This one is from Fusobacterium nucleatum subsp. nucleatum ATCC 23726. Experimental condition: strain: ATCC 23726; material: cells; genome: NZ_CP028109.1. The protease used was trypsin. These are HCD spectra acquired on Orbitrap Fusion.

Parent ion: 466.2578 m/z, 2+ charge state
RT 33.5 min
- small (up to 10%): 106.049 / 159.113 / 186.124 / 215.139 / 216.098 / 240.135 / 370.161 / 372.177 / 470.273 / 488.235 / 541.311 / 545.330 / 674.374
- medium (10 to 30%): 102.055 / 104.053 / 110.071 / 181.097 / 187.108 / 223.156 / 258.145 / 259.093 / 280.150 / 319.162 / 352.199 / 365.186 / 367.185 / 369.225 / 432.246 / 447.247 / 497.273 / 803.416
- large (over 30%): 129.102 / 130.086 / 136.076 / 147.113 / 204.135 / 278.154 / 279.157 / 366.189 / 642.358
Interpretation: KEEILDGK (prob. 0.99)
Mods: none | Calculated mass: 930.5022 Da | Mass error: -1.2 ppm | Explained intensity: 46% | Backbone bonds with an ion: 7 of 7 | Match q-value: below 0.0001 | Protein: Ribonuclease Y (rny, Q8RHT2) | Location: 89-96 | Organism: Fusobacterium nucleatum | Residues whose order the peaks leave open: none
Peak identities:
147.113  y1 +K
204.135  y2 +G
319.162  y3 +D
432.246  y4 +L
545.330  y5 +I
674.374  y6 +E
803.416  y7 +E
258.145  b2 +KE
129.102  y1-H2O
130.086  y1-NH3
186.124  y2-H2O
187.108  y2-NH3
240.135  b2-H2O
370.161  b3-NH3
372.177  EEI internal
102.055  immonium E